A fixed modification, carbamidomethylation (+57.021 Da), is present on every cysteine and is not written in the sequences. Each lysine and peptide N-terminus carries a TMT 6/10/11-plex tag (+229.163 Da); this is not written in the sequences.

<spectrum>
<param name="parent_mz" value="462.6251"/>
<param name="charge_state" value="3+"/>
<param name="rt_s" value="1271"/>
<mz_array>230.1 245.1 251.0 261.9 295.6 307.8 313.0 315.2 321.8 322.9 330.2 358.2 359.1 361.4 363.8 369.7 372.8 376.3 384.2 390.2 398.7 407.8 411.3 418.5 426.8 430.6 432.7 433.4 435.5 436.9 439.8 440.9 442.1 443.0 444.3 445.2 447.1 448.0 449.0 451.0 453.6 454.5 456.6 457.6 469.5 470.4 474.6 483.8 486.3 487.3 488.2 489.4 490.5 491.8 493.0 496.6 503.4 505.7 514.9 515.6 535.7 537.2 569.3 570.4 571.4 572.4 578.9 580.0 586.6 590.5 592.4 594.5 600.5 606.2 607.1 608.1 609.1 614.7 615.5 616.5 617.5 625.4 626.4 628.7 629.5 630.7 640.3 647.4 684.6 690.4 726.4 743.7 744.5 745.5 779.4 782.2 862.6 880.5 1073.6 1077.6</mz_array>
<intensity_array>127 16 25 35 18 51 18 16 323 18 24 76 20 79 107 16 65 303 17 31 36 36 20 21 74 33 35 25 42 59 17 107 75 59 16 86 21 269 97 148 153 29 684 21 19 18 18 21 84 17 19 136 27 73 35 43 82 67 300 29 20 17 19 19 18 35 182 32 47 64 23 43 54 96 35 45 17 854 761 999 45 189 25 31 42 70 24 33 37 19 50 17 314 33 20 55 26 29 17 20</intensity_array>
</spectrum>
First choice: QQRPGTIK
Assignment confidence: 0.99
Modifications: only the fixed ones | Molecular formula: C55[13C]8H110N16[15N]2O16 | Calculated monoisotopic mass: 1384.8556 Da | Precursor mass error: -1.6 ppm | Backbone bonds with an ion: 7 of 7 | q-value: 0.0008 | Protein: Ubiquitin-associated and SH3 domain-containing protein B (UBASH3B, Q8TF42) | Protein positions: 29-36 | Species: Homo sapiens | Order not fixed by the main ion series: none
What each peak is: 376.3 [y1] | 489.4 [y2] | 590.5 [y3] | 647.4 [y4] | 744.5 [y5] | 372.8 [y5++] | 451.0 [y6++] | 514.9 [y7++] | 358.2 [b1] | 486.3 [b2] | 321.8 [b3++] | 398.7 [b5++] | 572.4 [y3-H2O] | 363.8 [y5-H2O++] | 625.4 [b3-NH3] | 456.6 [parent-H2O+++] | 359.1 [b1 iso1] | 487.3 [b2 iso1] | 490.5 [y2 iso1] | 626.4 [b3-NH3 iso1] | 745.5 [y5 iso1]

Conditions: Species sampled: Homo sapiens. Sample conditions: fraction: 2. Digestion of the proteins employed trypsin. MS2 spectra: CID, acquired on Orbitrap Fusion Lumos. Low-resolution MS/MS; allow 0.5 m/z on fragment masses.